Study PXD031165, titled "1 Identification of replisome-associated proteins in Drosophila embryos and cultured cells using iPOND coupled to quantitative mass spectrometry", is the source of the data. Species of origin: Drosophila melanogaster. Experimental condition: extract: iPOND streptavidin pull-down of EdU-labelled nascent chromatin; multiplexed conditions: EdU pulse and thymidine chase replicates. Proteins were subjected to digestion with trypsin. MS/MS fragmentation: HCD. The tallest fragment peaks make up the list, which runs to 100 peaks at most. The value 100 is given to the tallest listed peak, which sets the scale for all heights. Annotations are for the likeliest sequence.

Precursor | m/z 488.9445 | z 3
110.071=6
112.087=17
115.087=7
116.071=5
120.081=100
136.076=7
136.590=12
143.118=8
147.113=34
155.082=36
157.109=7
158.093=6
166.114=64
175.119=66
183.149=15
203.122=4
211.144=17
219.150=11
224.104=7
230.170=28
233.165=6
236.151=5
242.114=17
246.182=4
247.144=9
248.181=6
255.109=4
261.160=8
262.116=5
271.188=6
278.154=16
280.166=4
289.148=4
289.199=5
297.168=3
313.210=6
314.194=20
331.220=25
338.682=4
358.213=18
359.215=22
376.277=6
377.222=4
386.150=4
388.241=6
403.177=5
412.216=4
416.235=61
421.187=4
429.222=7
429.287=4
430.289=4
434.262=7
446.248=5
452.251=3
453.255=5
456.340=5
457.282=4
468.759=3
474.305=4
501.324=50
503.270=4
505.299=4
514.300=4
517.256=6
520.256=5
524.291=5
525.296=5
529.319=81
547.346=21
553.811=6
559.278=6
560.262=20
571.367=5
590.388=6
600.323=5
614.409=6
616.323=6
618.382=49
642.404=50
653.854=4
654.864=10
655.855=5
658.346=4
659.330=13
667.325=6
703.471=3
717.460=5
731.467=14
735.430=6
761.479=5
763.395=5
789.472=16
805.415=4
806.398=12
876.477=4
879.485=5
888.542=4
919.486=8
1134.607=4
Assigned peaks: {"y1 +R": 175.12, "y2 +R": 331.22, "y2 2+": 166.11, "y3 +D": 446.25, "y4 2+ +M": 289.15, "y5 2+ +V": 338.68, "y6 2+ +F": 412.22, "y7 2+ +L": 468.76, "y8 2+ +I": 525.30, "y9 2+ +G": 553.81, "b1 +[+229.1629]-E": 359.22, "b2 +G": 416.24, "b3 +I": 529.32, "b4 +L": 642.40, "b5 +F": 789.47, "b6 +V": 888.54, "b8 +MD": 1134.61, "y1-H2O": 157.11, "y1-NH3": 158.09, "y2-H2O": 313.21, "y2-NH3": 314.19, "y3-NH3": 429.22, "y4-H2O": 559.28, "y4-NH3": 560.26, "y5-H2O": 658.35, "y5-NH3": 659.33, "y6-H2O": 805.42, "y6-NH3": 806.40, "y7-NH3": 919.49, "a2": 388.24, "a3": 501.32, "a4": 614.41, "a5": 761.48, "FV-CO internal": 219.15, "LF-CO internal": 233.17, "FV internal": 247.14, "LF internal": 261.16, "MDR internal": 403.18, "immonium R-NH3": 112.09, "immonium F": 120.08, "whole tag": 230.17}
Match: [+229.1629]-EGILFVMDRR
Conf.: very high, 99%
Modified residues: a TMT 6/10/11-plex tag on the N-terminus | Precursor error: -0.3 ppm | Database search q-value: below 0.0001 | Source protein: Glorund, isoform D (glo, A0ACD4DAT6) | Protein positions: 176-185 | Precursor neutral mass: 1463.812 Da